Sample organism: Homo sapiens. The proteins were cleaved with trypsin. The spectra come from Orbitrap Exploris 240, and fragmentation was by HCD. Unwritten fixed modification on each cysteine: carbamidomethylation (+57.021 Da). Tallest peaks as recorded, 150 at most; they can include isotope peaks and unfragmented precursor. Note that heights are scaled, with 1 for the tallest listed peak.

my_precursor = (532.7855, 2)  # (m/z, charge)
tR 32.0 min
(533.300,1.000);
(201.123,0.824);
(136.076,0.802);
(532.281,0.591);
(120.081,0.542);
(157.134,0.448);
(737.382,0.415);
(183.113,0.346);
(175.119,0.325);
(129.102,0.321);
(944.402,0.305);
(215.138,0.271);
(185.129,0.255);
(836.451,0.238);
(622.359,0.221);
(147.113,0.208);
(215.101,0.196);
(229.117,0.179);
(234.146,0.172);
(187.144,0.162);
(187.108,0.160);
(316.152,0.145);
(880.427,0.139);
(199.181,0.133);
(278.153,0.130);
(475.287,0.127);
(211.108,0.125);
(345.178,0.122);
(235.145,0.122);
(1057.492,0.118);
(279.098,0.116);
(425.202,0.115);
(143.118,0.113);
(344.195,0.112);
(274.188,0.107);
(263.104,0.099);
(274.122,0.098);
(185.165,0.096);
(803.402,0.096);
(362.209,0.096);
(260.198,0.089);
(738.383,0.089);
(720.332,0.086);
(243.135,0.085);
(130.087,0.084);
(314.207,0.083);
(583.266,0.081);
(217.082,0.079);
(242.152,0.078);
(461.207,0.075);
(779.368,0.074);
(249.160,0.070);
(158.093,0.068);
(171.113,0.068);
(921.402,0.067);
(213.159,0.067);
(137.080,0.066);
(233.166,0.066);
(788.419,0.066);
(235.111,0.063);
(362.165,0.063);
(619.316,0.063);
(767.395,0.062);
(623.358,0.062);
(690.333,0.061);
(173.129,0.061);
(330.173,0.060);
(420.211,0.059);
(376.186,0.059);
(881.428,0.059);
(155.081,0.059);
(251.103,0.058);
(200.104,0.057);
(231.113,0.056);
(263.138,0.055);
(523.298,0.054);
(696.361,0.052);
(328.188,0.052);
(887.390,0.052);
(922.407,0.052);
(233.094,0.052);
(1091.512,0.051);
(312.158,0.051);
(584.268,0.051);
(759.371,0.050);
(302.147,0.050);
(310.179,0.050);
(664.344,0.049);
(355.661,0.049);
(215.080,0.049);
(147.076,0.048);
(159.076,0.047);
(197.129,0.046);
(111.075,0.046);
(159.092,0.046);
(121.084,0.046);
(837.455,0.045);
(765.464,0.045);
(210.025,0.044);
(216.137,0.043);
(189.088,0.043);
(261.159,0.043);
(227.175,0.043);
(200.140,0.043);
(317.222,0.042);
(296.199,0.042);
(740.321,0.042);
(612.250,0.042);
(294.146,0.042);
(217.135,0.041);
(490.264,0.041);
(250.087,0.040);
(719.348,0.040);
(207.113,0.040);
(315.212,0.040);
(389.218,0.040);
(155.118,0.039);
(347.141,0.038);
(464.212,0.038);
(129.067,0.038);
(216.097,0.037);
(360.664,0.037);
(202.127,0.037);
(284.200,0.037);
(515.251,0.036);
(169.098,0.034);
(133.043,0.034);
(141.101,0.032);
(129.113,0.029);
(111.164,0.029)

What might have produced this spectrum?
EVVDFIQSK (0.99)

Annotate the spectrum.
201.123 is a2, 120.081 is Imm-F, 737.382 is y6, 129.102 is y1-H2O, 836.451 is y7, 622.359 is y5, 147.113 is y1, 229.117 is b2, 234.146 is y2, 475.287 is y4, 211.108 is b2-H2O, 345.178 is y3-NH3, 425.202 is b4-H2O, 344.195 is y3-H2O, 362.209 is y3, 738.383 is y6 isotope, 130.087 is y1-NH3, 623.358 is y5 isotope, 376.186 is int. DFI, 328.188 is b3, 310.179 is b3-H2O, 121.084 is Imm-F isotope, 837.455 is y7 isotope, 216.137 is y2-H2O, 389.218 is int. FIQ, 202.127 is a2 isotope

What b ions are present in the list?
b2 and b3.